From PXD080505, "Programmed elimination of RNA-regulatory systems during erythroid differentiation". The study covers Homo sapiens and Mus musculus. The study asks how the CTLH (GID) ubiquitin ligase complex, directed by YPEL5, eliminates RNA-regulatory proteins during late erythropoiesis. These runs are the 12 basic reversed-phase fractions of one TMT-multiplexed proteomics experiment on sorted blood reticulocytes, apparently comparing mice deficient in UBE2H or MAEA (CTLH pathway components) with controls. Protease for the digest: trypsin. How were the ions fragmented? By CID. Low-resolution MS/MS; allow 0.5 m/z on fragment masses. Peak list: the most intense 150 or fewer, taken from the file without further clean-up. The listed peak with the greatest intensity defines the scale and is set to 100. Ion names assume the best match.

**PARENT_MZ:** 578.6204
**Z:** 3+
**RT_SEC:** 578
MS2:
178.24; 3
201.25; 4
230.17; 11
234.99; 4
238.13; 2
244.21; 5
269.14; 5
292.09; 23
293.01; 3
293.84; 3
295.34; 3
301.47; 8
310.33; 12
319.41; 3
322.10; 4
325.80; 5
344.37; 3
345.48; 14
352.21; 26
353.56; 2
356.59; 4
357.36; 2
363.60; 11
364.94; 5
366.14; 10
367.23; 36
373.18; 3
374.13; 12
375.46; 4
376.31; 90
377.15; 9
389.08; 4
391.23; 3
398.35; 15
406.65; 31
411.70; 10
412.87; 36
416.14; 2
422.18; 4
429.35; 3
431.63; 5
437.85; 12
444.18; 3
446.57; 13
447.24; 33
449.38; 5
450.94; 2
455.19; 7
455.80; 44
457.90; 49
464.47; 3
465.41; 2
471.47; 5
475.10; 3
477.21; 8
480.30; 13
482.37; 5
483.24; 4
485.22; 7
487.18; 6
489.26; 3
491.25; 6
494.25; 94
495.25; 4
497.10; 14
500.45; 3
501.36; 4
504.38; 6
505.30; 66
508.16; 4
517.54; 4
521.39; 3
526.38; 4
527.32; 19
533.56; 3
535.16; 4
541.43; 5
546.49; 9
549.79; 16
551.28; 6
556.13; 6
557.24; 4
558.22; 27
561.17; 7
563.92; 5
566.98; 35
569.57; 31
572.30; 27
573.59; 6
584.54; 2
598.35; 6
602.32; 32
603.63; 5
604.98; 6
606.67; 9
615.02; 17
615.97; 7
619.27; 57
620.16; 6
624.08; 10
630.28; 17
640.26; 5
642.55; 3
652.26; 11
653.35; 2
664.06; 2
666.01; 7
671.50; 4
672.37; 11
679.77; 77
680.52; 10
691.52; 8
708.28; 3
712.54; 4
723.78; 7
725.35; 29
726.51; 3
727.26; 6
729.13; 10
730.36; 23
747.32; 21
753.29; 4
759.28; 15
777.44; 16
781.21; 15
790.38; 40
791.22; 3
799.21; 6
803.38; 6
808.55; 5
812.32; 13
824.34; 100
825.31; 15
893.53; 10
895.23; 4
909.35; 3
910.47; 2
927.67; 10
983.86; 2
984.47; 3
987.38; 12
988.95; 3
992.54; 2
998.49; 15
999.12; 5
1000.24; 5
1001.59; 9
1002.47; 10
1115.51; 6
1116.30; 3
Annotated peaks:
824.34  b7+
494.25  b8++
376.31  y1+
679.77  b11++
505.30  y2+
619.27  y3+
455.80  y5++
412.87  b7++
569.57  y7++
725.35  b6+
558.22  b9++
730.36  y4-NH3+
747.32  y4+
825.31  b7+ isotope
987.38  b8+
310.33  y3++
363.60  b6++
366.14  b3+
893.53  y5-NH3+
377.15  y1+ isotope
620.16  y3+ isotope
1115.51  b9+
726.51  b6+ isotope
Best hit: HIDC[+57.0215]AQVYQNEK[+229.1629]
Reliability: confident
Mods: carbamidomethylation on C4 and a TMT 6/10/11-plex tag on K12
Chemical formula: C71[13C]4H117N20[15N]O24S
Calculated mass: 1732.8406 Da
Precursor error: -0.7 ppm
Intensity explained: 43%
Cleavages seen: 8 of 11
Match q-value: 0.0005
Protein: Aldo-keto reductase family 1 member B1 (Akr1b1, P45376)
Protein positions: 42-53
Organism: Mus musculus
Residues whose order the peaks leave open: H1-D3, C4-A5